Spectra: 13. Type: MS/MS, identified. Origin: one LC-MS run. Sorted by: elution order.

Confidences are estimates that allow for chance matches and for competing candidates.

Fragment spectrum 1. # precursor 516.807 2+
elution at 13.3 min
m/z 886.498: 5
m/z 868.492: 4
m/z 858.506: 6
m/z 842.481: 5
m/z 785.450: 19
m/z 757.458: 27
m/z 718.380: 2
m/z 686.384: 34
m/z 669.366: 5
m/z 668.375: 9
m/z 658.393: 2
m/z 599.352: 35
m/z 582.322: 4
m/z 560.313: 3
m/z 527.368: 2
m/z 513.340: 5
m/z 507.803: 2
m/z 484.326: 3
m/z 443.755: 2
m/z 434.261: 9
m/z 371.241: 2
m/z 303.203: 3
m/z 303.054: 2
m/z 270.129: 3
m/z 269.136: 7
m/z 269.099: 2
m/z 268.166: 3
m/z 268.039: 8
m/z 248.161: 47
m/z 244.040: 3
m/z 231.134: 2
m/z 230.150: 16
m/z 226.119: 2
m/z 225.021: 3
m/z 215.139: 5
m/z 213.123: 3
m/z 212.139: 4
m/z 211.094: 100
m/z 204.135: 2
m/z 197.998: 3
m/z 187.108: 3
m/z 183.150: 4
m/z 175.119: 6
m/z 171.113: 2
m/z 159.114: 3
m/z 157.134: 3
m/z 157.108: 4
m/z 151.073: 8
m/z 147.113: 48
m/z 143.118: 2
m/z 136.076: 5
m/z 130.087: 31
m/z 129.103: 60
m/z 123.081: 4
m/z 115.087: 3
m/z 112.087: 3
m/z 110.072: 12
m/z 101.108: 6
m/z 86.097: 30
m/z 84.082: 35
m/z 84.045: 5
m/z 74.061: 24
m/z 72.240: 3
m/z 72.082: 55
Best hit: RLTLDSVTK, 0.99
Molecular formula: C44H81N13O15
Stretches of unproven order: R1-T3
Peak identities:
* 147.113 = y1
* 248.161 = y2
* 434.261 = y4
* 371.241 = b3
* 484.326 = b4
* 599.352 = b5
* 686.384 = b6
* 785.450 = b7
* 886.498 = b8
* 443.755 = b8^2
* 129.103 = y1-H2O
* 130.087 = y1-NH3
* 230.150 = y2-H2O
* 231.134 = y2-NH3
* 582.322 = b5-NH3
* 668.375 = b6-H2O
* 868.492 = b8-H2O
* 658.393 = a6
* 757.458 = a7
* 858.506 = a8
* 507.803 = precursor-H2O^2
* 159.114 = internal SV-CO
* 187.108 = internal SV
* 215.139 = internal LT
* 72.082 = imm. V
* 74.061 = imm. T
* 84.082 = imm. K-NH3
* 86.097 = imm. L/I
* 101.108 = imm. K
* 112.087 = imm. R-NH3

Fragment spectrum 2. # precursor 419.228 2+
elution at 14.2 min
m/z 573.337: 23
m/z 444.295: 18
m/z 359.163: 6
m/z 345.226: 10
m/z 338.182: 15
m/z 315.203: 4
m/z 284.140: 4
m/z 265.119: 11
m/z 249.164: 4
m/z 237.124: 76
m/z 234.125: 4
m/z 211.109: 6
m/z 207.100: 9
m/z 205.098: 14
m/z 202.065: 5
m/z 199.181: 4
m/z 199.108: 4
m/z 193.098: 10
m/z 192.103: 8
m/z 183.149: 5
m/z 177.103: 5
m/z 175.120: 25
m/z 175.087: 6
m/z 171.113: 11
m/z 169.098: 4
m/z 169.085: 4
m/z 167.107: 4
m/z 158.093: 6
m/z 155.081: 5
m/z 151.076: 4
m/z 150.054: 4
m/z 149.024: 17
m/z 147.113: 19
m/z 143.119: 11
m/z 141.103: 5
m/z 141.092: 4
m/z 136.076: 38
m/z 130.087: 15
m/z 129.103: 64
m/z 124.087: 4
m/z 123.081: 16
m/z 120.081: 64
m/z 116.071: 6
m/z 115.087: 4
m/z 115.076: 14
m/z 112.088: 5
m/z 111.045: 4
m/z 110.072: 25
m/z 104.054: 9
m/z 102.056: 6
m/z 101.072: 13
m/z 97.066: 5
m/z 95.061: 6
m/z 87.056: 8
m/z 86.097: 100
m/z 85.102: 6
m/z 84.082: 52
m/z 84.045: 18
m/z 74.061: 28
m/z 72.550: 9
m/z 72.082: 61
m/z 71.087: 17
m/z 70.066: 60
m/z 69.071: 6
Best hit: TYEVGLR, 0.95
Molecular formula: C37H60N10O12
Stretches of unproven order: T1-Y2, G5-L6
Peak identities:
* 175.120 = y1
* 345.226 = y3
* 444.295 = y4
* 573.337 = y5
* 265.119 = b2
* 158.093 = y1-NH3
* 74.061 = a1
* 237.124 = a2
* 72.082 = imm. V
* 84.045 = imm. E-H2O
* 86.097 = imm. L/I
* 102.056 = imm. E
* 112.088 = imm. R-NH3
* 136.076 = imm. Y

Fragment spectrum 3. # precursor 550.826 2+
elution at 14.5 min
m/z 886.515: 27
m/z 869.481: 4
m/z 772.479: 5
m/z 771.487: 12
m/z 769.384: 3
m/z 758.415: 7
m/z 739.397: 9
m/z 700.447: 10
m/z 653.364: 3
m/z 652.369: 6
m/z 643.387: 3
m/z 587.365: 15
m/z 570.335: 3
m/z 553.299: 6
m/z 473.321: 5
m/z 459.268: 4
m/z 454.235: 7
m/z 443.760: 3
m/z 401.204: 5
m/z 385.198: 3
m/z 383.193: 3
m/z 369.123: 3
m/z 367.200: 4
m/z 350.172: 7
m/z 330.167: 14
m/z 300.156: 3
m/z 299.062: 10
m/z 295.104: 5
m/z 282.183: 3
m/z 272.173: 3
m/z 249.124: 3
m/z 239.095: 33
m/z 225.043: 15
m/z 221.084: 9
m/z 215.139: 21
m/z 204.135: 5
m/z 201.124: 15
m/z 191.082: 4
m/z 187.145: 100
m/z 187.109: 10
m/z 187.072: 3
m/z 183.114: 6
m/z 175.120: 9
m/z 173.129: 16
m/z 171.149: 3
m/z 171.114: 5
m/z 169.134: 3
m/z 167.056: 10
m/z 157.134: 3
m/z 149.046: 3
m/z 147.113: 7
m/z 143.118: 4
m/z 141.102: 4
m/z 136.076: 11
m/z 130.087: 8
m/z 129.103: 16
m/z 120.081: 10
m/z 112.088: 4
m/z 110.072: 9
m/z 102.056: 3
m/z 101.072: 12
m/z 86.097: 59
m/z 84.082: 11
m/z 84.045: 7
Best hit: TLDALNAVRK, 0.99
Molecular formula: C47H85N15O15
Stretches of unproven order: T1-L2, A7-R9
Peak identities:
* 147.113 = y1
* 473.321 = y4
* 587.365 = y5
* 700.447 = y6
* 771.487 = y7
* 886.515 = y8
* 443.760 = y8^2
* 215.139 = b2
* 330.167 = b3
* 401.204 = b4
* 129.103 = y1-H2O
* 130.087 = y1-NH3
* 570.335 = y5-NH3
* 869.481 = y8-NH3
* 383.193 = b4-H2O
* 187.145 = a2
* 143.118 = internal AV-CO
* 171.114 = internal AV
* 187.072 = internal DA
* 300.156 = internal LDA
* 84.082 = imm. K-NH3
* 86.097 = imm. L/I
* 112.088 = imm. R-NH3

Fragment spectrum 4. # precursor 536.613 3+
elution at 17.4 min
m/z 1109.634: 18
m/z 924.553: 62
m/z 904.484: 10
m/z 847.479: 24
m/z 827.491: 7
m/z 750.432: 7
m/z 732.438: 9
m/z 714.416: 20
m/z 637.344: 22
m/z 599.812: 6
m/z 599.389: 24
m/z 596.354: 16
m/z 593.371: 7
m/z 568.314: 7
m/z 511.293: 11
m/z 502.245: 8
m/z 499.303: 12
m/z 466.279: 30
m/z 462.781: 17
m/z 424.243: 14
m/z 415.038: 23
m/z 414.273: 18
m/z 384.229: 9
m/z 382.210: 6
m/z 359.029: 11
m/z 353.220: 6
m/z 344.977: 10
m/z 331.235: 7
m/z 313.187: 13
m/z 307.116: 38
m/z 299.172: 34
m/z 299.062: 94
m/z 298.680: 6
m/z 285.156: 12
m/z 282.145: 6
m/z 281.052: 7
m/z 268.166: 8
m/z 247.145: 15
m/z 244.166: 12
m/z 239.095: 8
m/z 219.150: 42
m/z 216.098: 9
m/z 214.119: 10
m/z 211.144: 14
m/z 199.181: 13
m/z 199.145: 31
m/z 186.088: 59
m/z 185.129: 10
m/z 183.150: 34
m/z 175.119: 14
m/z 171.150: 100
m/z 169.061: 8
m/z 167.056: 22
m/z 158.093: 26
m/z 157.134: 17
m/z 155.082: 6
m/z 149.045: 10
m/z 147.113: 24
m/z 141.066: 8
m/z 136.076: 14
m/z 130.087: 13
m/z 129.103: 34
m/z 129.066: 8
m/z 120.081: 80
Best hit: FVVGGPM[Oxidation]GDTGLTGRK, 0.90
Molecular formula: C69H114N20O22S
Stretches of unproven order: F1-V2, V3-M7, G8-D9, T10-R15
Peak identities:
* 147.113 = y1
* 732.438 = y7
* 904.484 = y9
* 247.145 = b2
* 129.103 = y1-H2O
* 130.087 = y1-NH3
* 219.150 = a2
* 120.081 = imm. F
Apparently also in the isolation window: VVNAIGQPIDGKGPIK (3+), giving b2 199.145, b3 313.187, y4 414.273, y6 599.389, y7 714.416, y9 924.553, y11 1109.634

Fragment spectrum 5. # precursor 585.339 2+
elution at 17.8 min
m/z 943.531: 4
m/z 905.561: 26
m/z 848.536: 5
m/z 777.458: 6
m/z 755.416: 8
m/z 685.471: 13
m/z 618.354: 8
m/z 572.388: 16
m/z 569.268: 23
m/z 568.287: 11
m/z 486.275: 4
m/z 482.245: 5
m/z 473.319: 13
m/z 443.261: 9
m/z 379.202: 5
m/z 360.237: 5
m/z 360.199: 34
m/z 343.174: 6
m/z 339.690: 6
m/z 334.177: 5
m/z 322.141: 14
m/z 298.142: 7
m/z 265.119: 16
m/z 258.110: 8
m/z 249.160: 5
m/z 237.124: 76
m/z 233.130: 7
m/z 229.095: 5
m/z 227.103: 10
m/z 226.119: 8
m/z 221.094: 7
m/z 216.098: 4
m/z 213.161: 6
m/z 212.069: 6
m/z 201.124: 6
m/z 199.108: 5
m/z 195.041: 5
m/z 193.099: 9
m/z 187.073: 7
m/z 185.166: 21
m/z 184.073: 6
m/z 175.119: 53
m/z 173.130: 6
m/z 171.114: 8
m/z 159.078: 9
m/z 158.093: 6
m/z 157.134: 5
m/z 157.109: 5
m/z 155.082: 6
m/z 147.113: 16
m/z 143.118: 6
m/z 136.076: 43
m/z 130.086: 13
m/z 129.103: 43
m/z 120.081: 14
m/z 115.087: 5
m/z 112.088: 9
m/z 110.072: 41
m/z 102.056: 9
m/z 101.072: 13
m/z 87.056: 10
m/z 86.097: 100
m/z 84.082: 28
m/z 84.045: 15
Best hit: TYGYLVIGRK, 0.99
Molecular formula: C55H88N14O14
Stretches of unproven order: T1-Y2, G8-R9
Peak identities:
* 147.113 = y1
* 360.237 = y3
* 473.319 = y4
* 572.388 = y5
* 685.471 = y6
* 848.536 = y7
* 905.561 = y8
* 265.119 = b2
* 322.141 = b3
* 129.103 = y1-H2O
* 130.086 = y1-NH3
* 237.124 = a2
* 334.177 = internal GYL
* 84.082 = imm. K-NH3
* 86.097 = imm. L/I
* 112.088 = imm. R-NH3
* 136.076 = imm. Y

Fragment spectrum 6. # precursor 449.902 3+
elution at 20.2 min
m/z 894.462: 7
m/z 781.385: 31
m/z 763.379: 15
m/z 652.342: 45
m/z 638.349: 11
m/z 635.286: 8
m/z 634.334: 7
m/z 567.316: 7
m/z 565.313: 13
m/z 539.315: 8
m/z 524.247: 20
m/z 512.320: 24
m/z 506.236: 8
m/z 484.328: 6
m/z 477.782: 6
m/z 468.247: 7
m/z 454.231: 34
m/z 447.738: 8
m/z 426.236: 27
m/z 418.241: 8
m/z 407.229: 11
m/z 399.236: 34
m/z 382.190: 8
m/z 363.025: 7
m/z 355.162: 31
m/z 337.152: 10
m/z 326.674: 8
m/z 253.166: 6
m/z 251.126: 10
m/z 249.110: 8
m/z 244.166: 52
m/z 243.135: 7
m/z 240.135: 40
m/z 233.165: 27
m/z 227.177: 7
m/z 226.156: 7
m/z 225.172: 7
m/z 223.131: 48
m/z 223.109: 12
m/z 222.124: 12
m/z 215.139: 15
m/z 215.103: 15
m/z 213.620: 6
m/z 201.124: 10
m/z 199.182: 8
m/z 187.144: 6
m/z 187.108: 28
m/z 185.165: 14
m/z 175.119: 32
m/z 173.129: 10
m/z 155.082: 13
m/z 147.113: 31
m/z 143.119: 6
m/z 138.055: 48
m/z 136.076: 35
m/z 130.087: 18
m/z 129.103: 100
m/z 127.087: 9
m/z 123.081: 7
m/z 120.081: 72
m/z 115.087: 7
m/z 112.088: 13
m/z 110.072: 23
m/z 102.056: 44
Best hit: [Gln->pyro-Glu]-QKDVLESFRDK, 0.99
Molecular formula: C59H94N16O20
Stretches of unproven order: Q1-K2, R9-D10
Peak identities:
* 147.113 = y1
* 418.241 = y3
* 565.313 = y4
* 652.342 = y5
* 326.674 = y5^2
* 781.385 = y6
* 894.462 = y7
* 447.738 = y7^2
* 240.135 = b2
* 355.162 = b3
* 454.231 = b4
* 567.316 = b5
* 129.103 = y1-H2O
* 130.087 = y1-NH3
* 634.334 = y5-H2O
* 763.379 = y6-H2O
* 382.190 = y6-H2O^2
* 222.124 = b2-H2O
* 223.109 = b2-NH3
* 337.152 = b3-H2O
* 426.236 = a4
* 506.236 = internal SFRD
* 102.056 = imm. E
* 112.088 = imm. R-NH3
* 120.081 = imm. F

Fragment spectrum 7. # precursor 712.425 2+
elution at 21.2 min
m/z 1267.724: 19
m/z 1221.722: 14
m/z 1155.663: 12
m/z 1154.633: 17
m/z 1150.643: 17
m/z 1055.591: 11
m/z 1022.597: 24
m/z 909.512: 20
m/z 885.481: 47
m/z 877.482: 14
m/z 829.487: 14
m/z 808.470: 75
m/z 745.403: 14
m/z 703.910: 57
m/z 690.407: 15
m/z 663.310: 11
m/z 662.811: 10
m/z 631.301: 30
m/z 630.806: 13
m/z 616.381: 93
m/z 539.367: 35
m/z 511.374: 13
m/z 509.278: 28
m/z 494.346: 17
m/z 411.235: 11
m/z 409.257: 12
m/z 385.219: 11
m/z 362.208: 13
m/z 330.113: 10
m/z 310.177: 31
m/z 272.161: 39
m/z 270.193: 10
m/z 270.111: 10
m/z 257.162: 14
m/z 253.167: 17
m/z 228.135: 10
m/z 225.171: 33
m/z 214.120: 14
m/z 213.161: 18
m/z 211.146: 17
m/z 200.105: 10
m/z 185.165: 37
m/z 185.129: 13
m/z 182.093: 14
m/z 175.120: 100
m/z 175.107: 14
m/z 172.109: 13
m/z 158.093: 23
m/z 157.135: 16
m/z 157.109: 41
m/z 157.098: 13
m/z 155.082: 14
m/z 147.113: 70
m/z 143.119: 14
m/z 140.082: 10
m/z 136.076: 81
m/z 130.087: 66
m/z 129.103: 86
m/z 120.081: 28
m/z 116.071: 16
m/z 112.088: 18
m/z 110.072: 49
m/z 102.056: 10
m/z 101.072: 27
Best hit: RIVGLPGDTIQVR, 0.99
Molecular formula: C62H110N20O18
Stretches of unproven order: G4-L5, P6-D8
Peak identities:
* 175.120 = y1
* 616.381 = y5
* 885.481 = y8
* 1055.591 = y10
* 1154.633 = y11
* 1267.724 = y12
* 270.193 = b2
* 539.367 = b5
* 808.470 = b8
* 909.512 = b9
* 1022.597 = b10
* 1150.643 = b11
* 157.109 = y1-H2O
* 158.093 = y1-NH3
* 257.162 = y2-NH3
* 385.219 = y3-NH3
* 253.167 = b2-NH3
* 409.257 = b4-NH3
* 511.374 = a5
* 703.910 = precursor-NH3^2
* 270.111 = internal PGD
* 101.072 = imm. Q
* 112.088 = imm. R-NH3

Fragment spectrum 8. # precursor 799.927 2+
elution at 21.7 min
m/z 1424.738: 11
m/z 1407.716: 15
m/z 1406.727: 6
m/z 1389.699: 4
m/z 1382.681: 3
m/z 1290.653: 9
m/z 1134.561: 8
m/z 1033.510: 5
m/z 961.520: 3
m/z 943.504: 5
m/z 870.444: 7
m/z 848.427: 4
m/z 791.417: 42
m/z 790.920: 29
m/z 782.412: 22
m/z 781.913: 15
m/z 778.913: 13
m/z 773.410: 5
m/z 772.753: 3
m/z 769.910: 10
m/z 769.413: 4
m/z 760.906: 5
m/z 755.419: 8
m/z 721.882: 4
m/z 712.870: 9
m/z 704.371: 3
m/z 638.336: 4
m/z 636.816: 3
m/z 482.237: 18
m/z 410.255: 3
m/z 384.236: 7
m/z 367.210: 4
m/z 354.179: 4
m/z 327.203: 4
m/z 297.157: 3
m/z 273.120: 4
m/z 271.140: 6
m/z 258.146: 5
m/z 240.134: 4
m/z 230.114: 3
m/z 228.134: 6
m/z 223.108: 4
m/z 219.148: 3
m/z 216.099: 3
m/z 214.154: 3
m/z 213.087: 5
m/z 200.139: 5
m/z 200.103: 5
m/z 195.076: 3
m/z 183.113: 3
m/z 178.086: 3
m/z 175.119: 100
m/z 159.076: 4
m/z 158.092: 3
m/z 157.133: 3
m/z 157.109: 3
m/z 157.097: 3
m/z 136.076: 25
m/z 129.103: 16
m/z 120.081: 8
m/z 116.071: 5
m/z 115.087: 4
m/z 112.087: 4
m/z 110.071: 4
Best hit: [Gln->pyro-Glu]-QVRDRLTINMVDR, 0.90
Molecular formula: C66H115N23O21S
Stretches of unproven order: Q1-R3, T7-D12
Peak identities:
* 175.119 = y1
* 848.427 = y7
* 961.520 = y8
* 367.210 = b3
* 482.237 = b4
* 638.336 = b5
* 1424.738 = b12
* 712.870 = b12^2
* 157.109 = y1-H2O
* 158.092 = y1-NH3
* 273.120 = y2-NH3
* 943.504 = y8-H2O
* 1406.727 = b12-H2O
* 1407.716 = b12-NH3
* 183.113 = a2
* 790.920 = precursor-H2O^2
* 791.417 = precursor-NH3^2
* 200.139 = internal IN-CO
* 228.134 = internal IN
* 112.087 = imm. R-NH3

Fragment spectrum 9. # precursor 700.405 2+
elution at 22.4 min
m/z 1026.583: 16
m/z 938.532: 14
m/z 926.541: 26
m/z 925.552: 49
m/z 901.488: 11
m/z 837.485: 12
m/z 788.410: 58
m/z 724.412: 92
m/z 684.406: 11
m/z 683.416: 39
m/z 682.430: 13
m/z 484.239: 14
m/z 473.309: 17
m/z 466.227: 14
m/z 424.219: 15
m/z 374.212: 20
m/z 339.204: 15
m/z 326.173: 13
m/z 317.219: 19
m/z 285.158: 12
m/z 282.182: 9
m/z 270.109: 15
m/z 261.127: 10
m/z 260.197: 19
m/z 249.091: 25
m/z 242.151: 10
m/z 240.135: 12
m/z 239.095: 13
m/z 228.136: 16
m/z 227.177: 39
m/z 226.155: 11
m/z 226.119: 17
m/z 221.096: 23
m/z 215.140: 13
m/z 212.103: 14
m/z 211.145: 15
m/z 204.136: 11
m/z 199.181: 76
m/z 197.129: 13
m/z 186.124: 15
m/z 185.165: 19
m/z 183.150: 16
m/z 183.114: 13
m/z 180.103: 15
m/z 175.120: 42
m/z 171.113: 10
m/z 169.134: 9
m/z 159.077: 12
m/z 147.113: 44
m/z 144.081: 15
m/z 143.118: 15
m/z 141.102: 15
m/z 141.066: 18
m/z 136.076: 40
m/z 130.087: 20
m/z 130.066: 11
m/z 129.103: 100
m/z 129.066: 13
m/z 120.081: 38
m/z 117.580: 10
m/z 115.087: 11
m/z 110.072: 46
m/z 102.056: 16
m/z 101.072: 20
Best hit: LIM[Oxidation]TPQLQQAIK, 0.90
Molecular formula: C62H110N16O18S
Stretches of unproven order: P5-A10
Peak identities:
* 147.113 = y1
* 260.197 = y2
* 925.552 = y8
* 227.177 = b2
* 374.212 = b3
* 129.103 = y1-H2O
* 130.087 = y1-NH3
* 683.416 = y6-NH3
* 199.181 = a2
* 339.204 = internal PQL
* 101.072 = imm. Q

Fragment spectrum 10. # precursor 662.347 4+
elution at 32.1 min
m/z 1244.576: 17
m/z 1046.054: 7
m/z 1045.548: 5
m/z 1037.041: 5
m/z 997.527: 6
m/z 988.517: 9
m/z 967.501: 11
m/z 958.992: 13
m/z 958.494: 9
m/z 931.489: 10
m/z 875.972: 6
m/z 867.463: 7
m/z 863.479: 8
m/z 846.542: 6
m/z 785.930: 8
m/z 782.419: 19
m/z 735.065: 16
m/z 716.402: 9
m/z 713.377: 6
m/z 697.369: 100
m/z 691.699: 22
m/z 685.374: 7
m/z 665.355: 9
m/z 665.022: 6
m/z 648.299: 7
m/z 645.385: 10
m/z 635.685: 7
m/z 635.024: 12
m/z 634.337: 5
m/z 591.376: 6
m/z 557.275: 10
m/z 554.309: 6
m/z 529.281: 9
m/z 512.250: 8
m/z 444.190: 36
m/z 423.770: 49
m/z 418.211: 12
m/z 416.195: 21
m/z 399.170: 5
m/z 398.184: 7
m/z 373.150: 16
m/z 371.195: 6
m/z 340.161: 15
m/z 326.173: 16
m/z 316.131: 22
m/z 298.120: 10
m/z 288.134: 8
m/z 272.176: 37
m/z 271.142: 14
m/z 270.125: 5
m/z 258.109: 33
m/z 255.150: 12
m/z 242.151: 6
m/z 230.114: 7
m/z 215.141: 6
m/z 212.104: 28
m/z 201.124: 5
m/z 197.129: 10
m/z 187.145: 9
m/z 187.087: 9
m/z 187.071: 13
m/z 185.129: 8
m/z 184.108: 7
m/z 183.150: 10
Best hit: AGEWIPNQYGGRENLDAIAFLRR, 0.90
Molecular formula: C118H180N36O34
Stretches of unproven order: A1-E3, N7-Q8, Y9-D16, A17-A19, F20-R23
Peak identities:
* 591.376 = y4
* 846.542 = y7
* 423.770 = y7^2
* 875.972 = y15^2
* 665.022 = y17^3
* 1045.548 = y18^2
* 697.369 = y18^3
* 735.065 = y19^3
* 258.109 = b3
* 444.190 = b4
* 557.275 = b5
* 645.385 = y5-NH3
* 785.930 = y14-NH3^2
* 867.463 = y15-NH3^2
* 931.489 = y16-NH3^2
* 988.517 = y17-NH3^2
* 1037.041 = y18-NH3^2
* 230.114 = a3
* 416.195 = a4
* 529.281 = a5
* 340.161 = internal PNQ
* 371.195 = internal DAIA
* 373.150 = internal GEW
* 665.355 = y17^3 isotope
* 1046.054 = y18^2 isotope

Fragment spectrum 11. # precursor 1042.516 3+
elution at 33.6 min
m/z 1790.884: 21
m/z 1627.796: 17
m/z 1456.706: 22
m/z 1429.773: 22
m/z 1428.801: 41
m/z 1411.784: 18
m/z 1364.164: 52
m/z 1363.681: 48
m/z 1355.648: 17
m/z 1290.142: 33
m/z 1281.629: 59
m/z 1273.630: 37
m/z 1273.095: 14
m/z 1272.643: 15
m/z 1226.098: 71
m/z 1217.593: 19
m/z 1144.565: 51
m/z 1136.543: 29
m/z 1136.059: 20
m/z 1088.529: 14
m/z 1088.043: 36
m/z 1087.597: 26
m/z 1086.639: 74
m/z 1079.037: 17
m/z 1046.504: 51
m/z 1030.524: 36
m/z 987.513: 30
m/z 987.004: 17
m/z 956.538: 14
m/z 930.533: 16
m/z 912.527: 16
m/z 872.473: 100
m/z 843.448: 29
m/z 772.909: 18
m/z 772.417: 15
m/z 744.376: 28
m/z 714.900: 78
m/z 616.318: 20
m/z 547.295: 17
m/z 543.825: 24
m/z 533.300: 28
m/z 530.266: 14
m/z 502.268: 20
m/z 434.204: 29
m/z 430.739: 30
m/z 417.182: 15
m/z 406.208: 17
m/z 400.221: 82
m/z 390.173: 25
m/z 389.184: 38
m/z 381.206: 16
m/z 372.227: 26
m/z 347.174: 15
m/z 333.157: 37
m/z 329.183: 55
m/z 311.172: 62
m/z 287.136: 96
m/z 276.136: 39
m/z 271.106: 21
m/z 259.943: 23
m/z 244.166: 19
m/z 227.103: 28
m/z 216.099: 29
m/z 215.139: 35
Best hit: ITNAFQYNNSNDSLDLNDLIVQTNSRR, 0.99
Molecular formula: C131H209N41O48
Stretches of unproven order: I1-T2, N11-D12, S13-L14, L16-D18, Q22-R27
Peak identities:
* 381.206 = y6^2
* 430.739 = y7^2
* 1086.639 = y9
* 543.825 = y9^2
* 1428.801 = y12
* 714.900 = y12^2
* 772.417 = y13^2
* 872.473 = y15^2
* 987.004 = y17^2
* 1030.524 = y18^2
* 1144.565 = y20^2
* 1226.098 = y21^2
* 1290.142 = y22^2
* 1363.681 = y23^2
* 215.139 = b2
* 329.183 = b3
* 400.221 = b4
* 547.295 = b5
* 616.318 = y5-NH3
* 744.376 = y6-NH3
* 843.448 = y7-NH3
* 956.538 = y8-NH3
* 1411.784 = y12-NH3
* 1079.037 = y19-NH3^2
* 1136.059 = y20-NH3^2
* 1217.593 = y21-NH3^2
* 1281.629 = y22-NH3^2
* 311.172 = b3-H2O
* 530.266 = b5-NH3
* 372.227 = a4
* 216.099 = internal TN
* 276.136 = internal FQ
* 287.136 = internal TNA
* 333.157 = internal NAF
* 347.174 = internal AFQ
* 434.204 = internal TNAF
* 987.513 = y17^2 isotope

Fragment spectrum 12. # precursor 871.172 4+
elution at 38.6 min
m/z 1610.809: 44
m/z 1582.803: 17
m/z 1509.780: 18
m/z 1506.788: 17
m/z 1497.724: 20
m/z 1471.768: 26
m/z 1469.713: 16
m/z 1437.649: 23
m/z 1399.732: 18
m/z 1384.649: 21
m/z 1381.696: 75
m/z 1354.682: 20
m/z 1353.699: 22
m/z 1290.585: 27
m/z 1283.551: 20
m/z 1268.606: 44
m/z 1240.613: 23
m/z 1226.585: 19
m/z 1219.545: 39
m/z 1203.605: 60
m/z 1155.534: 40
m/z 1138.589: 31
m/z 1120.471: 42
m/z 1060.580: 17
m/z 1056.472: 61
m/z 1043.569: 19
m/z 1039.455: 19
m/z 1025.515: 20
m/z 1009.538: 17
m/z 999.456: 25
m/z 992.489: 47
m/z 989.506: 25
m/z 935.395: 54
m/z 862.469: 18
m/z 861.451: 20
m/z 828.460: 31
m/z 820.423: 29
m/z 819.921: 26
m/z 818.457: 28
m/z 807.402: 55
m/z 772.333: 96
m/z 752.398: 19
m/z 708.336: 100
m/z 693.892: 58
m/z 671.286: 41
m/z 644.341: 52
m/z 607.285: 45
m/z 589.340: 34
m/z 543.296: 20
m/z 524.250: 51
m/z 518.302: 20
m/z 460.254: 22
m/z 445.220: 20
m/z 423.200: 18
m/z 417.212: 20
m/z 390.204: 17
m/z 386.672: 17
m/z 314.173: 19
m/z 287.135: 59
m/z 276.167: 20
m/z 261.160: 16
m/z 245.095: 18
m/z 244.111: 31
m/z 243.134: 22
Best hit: TQGWETSFRYQIIKELFAYGQYTM[Oxidation]TM[Oxidation]TR, 0.90
Molecular formula: C157H233N39O47S2
Stretches of unproven order: T1-G3, W4-Q11, K14-A18, G20-Q21, T27-R28
Peak identities:
* 276.167 = y2
* 423.200 = y3
* 524.250 = y4
* 671.286 = y5
* 772.333 = y6
* 386.672 = y6^2
* 935.395 = y7
* 1120.471 = y9
* 1283.551 = y10
* 287.135 = b3
* 1384.649 = b11
* 1497.724 = b12
* 1610.809 = b13
* 460.254 = y4-CH4SO
* 607.285 = y5-CH4SO
* 708.336 = y6-CH4SO
* 999.456 = y8-CH4SO
* 1219.545 = y10-CH4SO
* 1290.585 = y11-CH4SO
* 1437.649 = y12-CH4SO
* 1381.696 = y22-NH3^2
* 861.451 = b14-NH3^2
* 1469.713 = a12
* 1582.803 = a13
* 390.204 = internal ELF
* 518.302 = internal YQII

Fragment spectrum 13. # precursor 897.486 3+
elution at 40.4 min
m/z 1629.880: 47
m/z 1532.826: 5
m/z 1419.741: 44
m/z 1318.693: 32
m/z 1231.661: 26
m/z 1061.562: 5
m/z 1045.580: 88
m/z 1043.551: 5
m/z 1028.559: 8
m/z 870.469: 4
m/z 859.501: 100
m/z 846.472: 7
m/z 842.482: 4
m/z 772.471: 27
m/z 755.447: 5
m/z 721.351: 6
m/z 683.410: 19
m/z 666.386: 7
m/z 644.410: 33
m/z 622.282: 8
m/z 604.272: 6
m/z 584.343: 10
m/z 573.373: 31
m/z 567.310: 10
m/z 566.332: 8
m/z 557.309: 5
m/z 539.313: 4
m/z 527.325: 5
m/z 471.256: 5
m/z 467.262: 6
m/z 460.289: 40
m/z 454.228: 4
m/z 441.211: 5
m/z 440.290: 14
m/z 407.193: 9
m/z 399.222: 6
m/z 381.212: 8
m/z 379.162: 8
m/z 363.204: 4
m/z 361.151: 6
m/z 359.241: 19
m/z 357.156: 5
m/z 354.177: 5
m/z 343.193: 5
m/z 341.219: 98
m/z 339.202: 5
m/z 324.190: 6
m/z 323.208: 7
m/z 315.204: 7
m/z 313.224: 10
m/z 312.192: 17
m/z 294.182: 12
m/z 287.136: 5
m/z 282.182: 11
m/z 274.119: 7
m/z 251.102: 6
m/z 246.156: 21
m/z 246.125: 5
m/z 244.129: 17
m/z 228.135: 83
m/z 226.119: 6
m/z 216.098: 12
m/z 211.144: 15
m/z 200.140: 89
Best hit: NLIVSGVYSQPITSWWSQALTLAR, 0.99
Molecular formula: C124H192N32O35
Stretches of unproven order: N1-L2, S9-Q10, A23-R24
Peak identities:
* 246.156 = y2
* 359.241 = y3
* 460.289 = y4
* 573.373 = y5
* 644.410 = y6
* 772.471 = y7
* 859.501 = y8
* 1045.580 = y9
* 1231.661 = y10
* 1318.693 = y11
* 1419.741 = y12
* 1532.826 = y13
* 1629.880 = y14
* 228.135 = b2
* 341.219 = b3
* 440.290 = b4
* 527.325 = b5
* 584.343 = b6
* 683.410 = b7
* 846.472 = b8
* 1061.562 = b10
* 755.447 = y7-NH3
* 842.482 = y8-NH3
* 1028.559 = y9-NH3
* 870.469 = y15-H2O^2
* 323.208 = b3-H2O
* 324.190 = b3-NH3
* 566.332 = b6-H2O
* 567.310 = b6-NH3
* 666.386 = b7-NH3
* 1043.551 = b10-H2O
* 200.140 = a2
* 313.224 = a3
* 211.144 = internal PI
* 216.098 = internal SQ
* 226.119 = internal QP
* 244.129 = internal VSG
* 246.125 = internal SW-CO
* 251.102 = internal YS
* 274.119 = internal SW
* 287.136 = internal SQA
* 294.182 = internal PIT-H2O
* 312.192 = internal PIT
* 339.202 = internal QPI
* 361.151 = internal YSQ-H2O
* 379.162 = internal YSQ
* 399.222 = internal PITS
* 407.193 = internal SGVY

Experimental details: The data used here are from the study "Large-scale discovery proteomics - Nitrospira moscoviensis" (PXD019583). The sample was sourced from Nitrospira moscoviensis. Deep discovery proteomics of the nitrite-oxidizing bacterium Nitrospira moscoviensis grown on nitrite in a membrane bioreactor, to confirm expression of a genome-scale metabolic model. A soluble/whole-cell protein digest was split into 8 high pH reversed-phase fractions, and a membrane protein fraction was digested with five protease schemes; each was injected in duplicate. Enzyme used for proteolysis: trypsin. The measurements were made on Q Exactive.